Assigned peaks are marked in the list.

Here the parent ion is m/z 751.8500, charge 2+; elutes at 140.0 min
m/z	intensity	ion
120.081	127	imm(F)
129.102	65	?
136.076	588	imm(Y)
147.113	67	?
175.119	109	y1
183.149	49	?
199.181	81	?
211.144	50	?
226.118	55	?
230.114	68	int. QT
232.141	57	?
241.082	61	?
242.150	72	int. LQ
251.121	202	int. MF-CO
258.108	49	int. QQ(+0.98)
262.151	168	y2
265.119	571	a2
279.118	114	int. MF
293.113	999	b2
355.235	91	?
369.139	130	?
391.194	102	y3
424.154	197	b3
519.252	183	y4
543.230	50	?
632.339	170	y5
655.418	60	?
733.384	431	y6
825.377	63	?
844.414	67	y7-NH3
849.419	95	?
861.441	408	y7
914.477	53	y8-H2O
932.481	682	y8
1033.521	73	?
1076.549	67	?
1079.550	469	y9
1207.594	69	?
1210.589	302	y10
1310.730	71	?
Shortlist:
#1 YEMFAQTLQQ(+0.98)SR (0.95)
Chemical formula: C65H99N17O22S; Calculated monoisotopic mass: 1501.6871 Da; Precursor mass error: -1.1 ppm; Matched intensity: 83%; Cleavages seen: 10 of 11; Protein match: Transitional endoplasmic reticulum ATPase (VCP, P55072); Organism: Homo sapiens; Neutral mass: 1501.685 Da

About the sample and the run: The sample was prepared from Homo sapiens. Experimental condition: strain: HEK293T; material: cells; method: Q Exactive, data-dependent MS/MS. Enzyme used for proteolysis: trypsin. Fragmented by HCD.